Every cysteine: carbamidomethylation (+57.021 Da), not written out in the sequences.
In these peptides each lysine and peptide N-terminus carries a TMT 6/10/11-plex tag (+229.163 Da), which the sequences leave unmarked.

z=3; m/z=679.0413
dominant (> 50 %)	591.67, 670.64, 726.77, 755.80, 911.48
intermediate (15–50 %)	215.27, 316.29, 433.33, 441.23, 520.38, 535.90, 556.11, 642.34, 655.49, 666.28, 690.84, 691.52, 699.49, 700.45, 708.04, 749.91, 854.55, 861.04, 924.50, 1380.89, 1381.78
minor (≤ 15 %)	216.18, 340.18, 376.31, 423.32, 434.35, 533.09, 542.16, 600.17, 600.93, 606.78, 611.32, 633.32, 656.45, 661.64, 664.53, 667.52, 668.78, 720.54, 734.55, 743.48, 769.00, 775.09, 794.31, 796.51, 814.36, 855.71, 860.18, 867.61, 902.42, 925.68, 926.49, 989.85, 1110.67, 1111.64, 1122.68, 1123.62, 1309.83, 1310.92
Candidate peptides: {"QIEVPAGWAQAPLETPV": 0.99}
Mods: only the fixed ones | Calculated mass: 2034.0989 Da | Backbone bonds with an ion: 10 of 16 | Protein's organism: Paratrimastix pyriformis | Specificity: one end was not made by the enzyme
Assignments:
- y_2, 215.27
- y_3, 316.29
- y_6, 655.49
- y_8, 854.55
- b_4, 699.49
- b_5, 796.51
- b_6, 867.61
- b_7, 924.50
- b_8, 1110.67
- b_8++, 556.11
- b_9++, 591.67
- b_10, 1309.83
- b_11, 1380.89
- b_11++, 690.84
- b_15++, 911.48
- y_6 isotope, 656.45
- b_4 isotope, 700.45
- y_8 isotope, 855.71

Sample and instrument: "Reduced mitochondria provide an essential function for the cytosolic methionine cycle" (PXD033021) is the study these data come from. The analysed material came from Paratrimastix pyriformis. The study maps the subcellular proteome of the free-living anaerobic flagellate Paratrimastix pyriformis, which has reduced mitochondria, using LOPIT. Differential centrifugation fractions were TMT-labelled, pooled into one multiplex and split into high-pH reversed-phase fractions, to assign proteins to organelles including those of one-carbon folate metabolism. Conditions of this sample: material: cells; tmt channels: differential centrifugation subcellular fractions (LOPIT). The protease used was trypsin. How were the spectra acquired? On Orbitrap Fusion, using CID. Expect fragment mass errors of up to 0.5 m/z.